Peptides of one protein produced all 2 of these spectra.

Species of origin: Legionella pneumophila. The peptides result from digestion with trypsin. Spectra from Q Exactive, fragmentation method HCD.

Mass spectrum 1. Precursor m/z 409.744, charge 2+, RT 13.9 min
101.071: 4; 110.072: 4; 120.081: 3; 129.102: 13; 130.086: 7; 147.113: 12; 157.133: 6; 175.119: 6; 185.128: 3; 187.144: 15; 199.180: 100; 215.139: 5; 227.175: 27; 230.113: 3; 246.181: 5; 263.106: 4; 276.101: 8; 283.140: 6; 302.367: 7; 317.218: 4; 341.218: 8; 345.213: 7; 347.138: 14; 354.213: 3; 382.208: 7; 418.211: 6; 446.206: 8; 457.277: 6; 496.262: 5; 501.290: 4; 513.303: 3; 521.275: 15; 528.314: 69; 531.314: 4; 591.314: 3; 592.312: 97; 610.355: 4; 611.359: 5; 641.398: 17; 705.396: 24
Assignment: LLAGM(+15.99)AVK - near certain
Peak identities:
101.071: 4 "none"; 110.072: 4 "none"; 120.081: 3 "none"; 129.102: 13 "y1-H2O"; 130.086: 7 "y1-NH3"; 147.113: 12 "y1"; 157.133: 6 "int LA-CO"; 175.119: 6 "none"; 185.128: 3 "int LA"; 187.144: 15 "none"; 199.180: 100 "a2"; 215.139: 5 "none"; 227.175: 27 "b2"; 230.113: 3 "none"; 246.181: 5 "y2"; 263.106: 4 "none"; 276.101: 8 "int AGM(+15.99)"; 283.140: 6 "none"; 302.367: 7 "none"; 317.218: 4 "y3"; 341.218: 8 "none"; 345.213: 7 "none"; 347.138: 14 "int AGM(+15.99)A"; 354.213: 3 "none"; 382.208: 7 "none"; 418.211: 6 "none"; 446.206: 8 "none"; 457.277: 6 "y5-CH4SO"; 496.262: 5 "none"; 501.290: 4 "none"; 513.303: 3 "none"; 521.275: 15 "y5"; 528.314: 69 "y6-CH4SO"; 531.314: 4 "none"; 591.314: 3 "none"; 592.312: 97 "y6"; 610.355: 4 "none"; 611.359: 5 "none"; 641.398: 17 "y7-CH4SO"; 705.396: 24 "y7"

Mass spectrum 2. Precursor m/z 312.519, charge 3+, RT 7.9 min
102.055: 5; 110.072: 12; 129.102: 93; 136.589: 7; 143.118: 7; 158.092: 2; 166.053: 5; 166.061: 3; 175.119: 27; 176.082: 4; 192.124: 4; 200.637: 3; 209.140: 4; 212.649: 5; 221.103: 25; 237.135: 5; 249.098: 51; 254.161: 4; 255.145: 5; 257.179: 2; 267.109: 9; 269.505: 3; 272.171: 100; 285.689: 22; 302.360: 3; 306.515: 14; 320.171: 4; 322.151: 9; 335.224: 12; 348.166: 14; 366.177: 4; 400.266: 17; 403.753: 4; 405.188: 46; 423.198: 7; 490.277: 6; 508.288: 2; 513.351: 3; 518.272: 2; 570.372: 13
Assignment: EHVGLKPR - near certain
Peak identities:
102.055: 5 "a1"; 110.072: 12 "imm(H)"; 129.102: 93 "none"; 136.589: 7 "y2++"; 143.118: 7 "none"; 158.092: 2 "y1-NH3"; 166.053: 5 "none"; 166.061: 3 "none"; 175.119: 27 "y1"; 176.082: 4 "none"; 192.124: 4 "y3-NH3++"; 200.637: 3 "y3++"; 209.140: 4 "int HV-CO"; 212.649: 5 "none"; 221.103: 25 "none"; 237.135: 5 "int HV"; 249.098: 51 "b2-H2O"; 254.161: 4 "y2-H2O"; 255.145: 5 "y2-NH3"; 257.179: 2 "y4++"; 267.109: 9 "b2"; 269.505: 3 "y7+++"; 272.171: 100 "y2"; 285.689: 22 "y5++"; 302.360: 3 "none"; 306.515: 14 "precursor-H2O+++"; 320.171: 4 "none"; 322.151: 9 "none"; 335.224: 12 "y6++"; 348.166: 14 "b3-H2O"; 366.177: 4 "b3"; 400.266: 17 "y3"; 403.753: 4 "y7++"; 405.188: 46 "b4-H2O"; 423.198: 7 "b4"; 490.277: 6 "none"; 508.288: 2 "none"; 513.351: 3 "y4"; 518.272: 2 "b5-H2O"; 570.372: 13 "y5"

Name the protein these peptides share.
Lipoprotein-releasing system ATP-binding protein LolD (lolD, Q5ZT78).

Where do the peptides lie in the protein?
LLAGMAVK (113-120), EHVGLKPR (131-138).

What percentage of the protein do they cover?
They account for 16 of the protein's 227 residues (7%).